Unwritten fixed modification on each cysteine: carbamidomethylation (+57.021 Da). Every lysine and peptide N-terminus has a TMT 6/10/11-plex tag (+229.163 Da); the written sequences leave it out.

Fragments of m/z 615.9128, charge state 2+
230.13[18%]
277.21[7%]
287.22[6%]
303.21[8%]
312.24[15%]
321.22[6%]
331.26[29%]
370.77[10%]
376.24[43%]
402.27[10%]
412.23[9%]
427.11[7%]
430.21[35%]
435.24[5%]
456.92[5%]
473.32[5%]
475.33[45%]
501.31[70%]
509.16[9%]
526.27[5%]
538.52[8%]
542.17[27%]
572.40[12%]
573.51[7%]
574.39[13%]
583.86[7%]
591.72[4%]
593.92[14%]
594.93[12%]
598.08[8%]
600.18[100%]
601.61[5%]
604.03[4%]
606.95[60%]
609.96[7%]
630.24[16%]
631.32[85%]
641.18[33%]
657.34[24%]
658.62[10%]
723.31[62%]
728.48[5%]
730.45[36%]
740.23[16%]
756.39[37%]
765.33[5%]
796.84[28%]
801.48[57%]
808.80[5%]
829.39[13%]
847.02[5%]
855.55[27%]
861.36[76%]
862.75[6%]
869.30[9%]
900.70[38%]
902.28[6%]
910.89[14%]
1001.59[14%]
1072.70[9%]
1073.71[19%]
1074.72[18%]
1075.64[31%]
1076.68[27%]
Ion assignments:
376.24	y1+
475.33	y2+
574.39	y3+
631.32	y4+
730.45	y5+
801.48	y6+
900.70	y7+
331.26	b1+
430.21	b2+
501.31	b3+
657.34	b5+
756.39	b6+
855.55	b7+
412.23	b2-H2O+
303.21	a1+
402.27	a2+
473.32	a3+
728.48	a6+
606.95	parent-H2O++
Call: TVAVGVVK [99%]
Modified residues: only the fixed ones | Elemental formula: C51[13C]8H105N11[15N]2O14 | Calculated mass: 1229.8113 Da | Mass error: -0.2 ppm | Explained intensity: 47% | Bond coverage: 7 of 7 | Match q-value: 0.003 | Protein: Elongation factor 1-alpha (PAPYR_8223, A0ABQ8UB07) | Species: Paratrimastix pyriformis | Observed mass: 1229.811 Da | Specificity: one end was not made by the enzyme

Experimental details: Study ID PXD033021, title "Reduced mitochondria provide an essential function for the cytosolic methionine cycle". The specimen is from Paratrimastix pyriformis. Sample details: material: cells; tmt channels: differential centrifugation subcellular fractions (LOPIT). The protease used was trypsin. Mass spectrometer Orbitrap Fusion, fragmentation CID. Expect fragment mass errors of up to 0.5 m/z.